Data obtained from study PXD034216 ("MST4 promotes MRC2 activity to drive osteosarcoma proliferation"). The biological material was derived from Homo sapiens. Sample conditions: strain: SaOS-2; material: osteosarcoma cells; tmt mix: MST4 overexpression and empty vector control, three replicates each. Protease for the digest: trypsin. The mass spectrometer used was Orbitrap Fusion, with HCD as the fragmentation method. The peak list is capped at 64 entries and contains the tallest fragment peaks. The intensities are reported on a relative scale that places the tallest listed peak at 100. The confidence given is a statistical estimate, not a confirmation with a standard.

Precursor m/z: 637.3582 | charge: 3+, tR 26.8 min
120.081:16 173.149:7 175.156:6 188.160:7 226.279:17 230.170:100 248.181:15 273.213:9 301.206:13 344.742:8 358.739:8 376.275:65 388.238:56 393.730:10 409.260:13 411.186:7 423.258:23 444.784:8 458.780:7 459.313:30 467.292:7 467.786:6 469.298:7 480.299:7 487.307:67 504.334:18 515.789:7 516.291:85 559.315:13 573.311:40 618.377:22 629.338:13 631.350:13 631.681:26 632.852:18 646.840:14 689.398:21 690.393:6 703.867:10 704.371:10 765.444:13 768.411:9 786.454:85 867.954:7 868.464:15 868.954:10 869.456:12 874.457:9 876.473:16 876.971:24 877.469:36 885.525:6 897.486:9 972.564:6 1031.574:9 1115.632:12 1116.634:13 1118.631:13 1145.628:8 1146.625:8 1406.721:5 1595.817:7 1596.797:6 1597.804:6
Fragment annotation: {"376.275": "y1 +K(tmt)", "504.334": "y2 +Q", "618.377": "y3 +N", "765.444": "y4 +F", "358.739": "b2²⁺ +(tmt)-K(tmt)E", "423.258": "b3²⁺ +E", "458.780": "b4²⁺ +A", "1031.574": "b5 +D", "516.291": "b5²⁺", "1145.628": "b6 +N", "573.311": "b6²⁺", "646.840": "b7²⁺ +F", "1406.721": "b8 +N", "703.867": "b8²⁺", "487.307": "y2-NH3", "631.350": "precursor-H2O³⁺", "631.681": "precursor-NH3³⁺", "120.081": "imm. F", "230.170": "whole tag", "704.371": "b8²⁺ isotope", "1146.625": "b6 isotope"}
Best match: (tmt)-K(tmt)EEADNFNQK(tmt) - firm
Modifications: a TMT 6/10/11-plex tag on the N-terminus, a TMT 6/10/11-plex tag on K1 and a TMT 6/10/11-plex tag on K10; Formula: C75[13C]12H139N18[15N]3O26; Precursor error: +0.7 ppm; Explained intensity: 48%; Bond coverage: 8 of 9; From protein: Microtubule cross-linking factor 2 (MTCL2, O94964); Measured neutral mass: 1909.053 Da